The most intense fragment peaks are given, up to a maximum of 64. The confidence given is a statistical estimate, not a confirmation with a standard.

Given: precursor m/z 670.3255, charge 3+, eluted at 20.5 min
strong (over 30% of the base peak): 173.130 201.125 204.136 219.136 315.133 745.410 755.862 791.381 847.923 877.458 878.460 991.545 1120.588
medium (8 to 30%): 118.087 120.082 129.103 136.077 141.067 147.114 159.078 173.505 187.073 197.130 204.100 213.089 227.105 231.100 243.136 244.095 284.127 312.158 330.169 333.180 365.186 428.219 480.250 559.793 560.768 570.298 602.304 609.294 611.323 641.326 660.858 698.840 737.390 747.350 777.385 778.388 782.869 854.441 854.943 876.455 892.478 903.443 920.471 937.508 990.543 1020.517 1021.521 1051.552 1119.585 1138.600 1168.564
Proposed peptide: ADQLANDTENSLKEFEGK (moderate) / ADQLANDTENSIKEFEGK (very low)
Leucine and isoleucine cannot be told apart here.
Neutral mass: 2007.955 Da
Fragment annotation for the first candidate:
147.114 y1 +K
204.136 y2 +G
333.180 y3 +E
480.250 y4 +F
609.294 y5 +E
737.390 y6 +K
937.508 y8 +SL
1051.552 y9 +N
641.326 y11^2 +TE
698.840 y12^2 +D
755.862 y13^2 +N
791.381 y14^2 +A
847.923 y15^2 +L
187.073 b2 +AD
315.133 b3 +Q
428.219 b4 +L
129.103 y1-H2O
747.350 y13-NH3^2
782.869 y14-NH3^2
903.443 y16-NH3^2
159.078 a2
120.082 F immonium

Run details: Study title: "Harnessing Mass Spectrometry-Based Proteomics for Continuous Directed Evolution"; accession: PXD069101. The sample under study is from Saccharomyces cerevisiae. Experimental condition: method: nano C18 LC, Orbitrap Fusion DDA, label-free. enzyme=trypsin. Peptides were fragmented with HCD.